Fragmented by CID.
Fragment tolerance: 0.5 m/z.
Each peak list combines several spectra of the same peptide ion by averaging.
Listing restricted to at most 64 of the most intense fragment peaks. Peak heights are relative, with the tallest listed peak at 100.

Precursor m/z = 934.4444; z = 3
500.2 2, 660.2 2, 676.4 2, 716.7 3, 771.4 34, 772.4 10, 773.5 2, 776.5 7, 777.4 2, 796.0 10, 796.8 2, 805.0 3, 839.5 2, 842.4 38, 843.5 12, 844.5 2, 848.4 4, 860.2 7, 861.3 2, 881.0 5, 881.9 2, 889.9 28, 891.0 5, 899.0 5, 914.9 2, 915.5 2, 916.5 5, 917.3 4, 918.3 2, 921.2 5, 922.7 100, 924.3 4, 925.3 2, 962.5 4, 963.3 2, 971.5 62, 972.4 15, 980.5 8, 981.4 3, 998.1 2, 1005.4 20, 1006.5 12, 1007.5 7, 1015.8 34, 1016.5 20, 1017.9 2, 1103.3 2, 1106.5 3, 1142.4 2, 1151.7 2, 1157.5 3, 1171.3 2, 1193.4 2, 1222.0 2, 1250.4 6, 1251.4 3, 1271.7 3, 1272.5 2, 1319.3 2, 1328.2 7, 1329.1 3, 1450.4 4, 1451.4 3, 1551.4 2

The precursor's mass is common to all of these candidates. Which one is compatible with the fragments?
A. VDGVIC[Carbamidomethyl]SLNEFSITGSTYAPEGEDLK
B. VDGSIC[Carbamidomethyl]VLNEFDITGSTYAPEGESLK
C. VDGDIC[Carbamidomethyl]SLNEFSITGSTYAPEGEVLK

Final answer: C, VDGDIC[Carbamidomethyl]SLNEFSITGSTYAPEGEVLK. How many b and y ions match? 2 for A, 3 for B and 17 for C.

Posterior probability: 99%
Identified fragments: 660.2 is b6 | 716.7 is b13-H2O²⁺ | 771.4 is y7 | 772.4 is y7 13C | 796.0 is b15-H2O²⁺ | 805.0 is b15²⁺ | 842.4 is y8 | 843.5 is y8 13C | 848.4 is b16²⁺ | 860.2 is b8 | 861.3 is b8 13C | 889.9 is b17-H2O²⁺ | 899.0 is b17²⁺ | 962.5 is y18-H2O²⁺ | 971.5 is y18²⁺ | 980.5 is b18²⁺ | 1005.4 is y9 | 1006.5 is y9 13C | 1015.8 is b19²⁺ | 1103.3 is b10 | 1106.5 is y10 | 1157.5 is b22²⁺ | 1271.7 is b24²⁺ | 1328.2 is b25²⁺ | 1450.4 is b13 | 1451.4 is b13 13C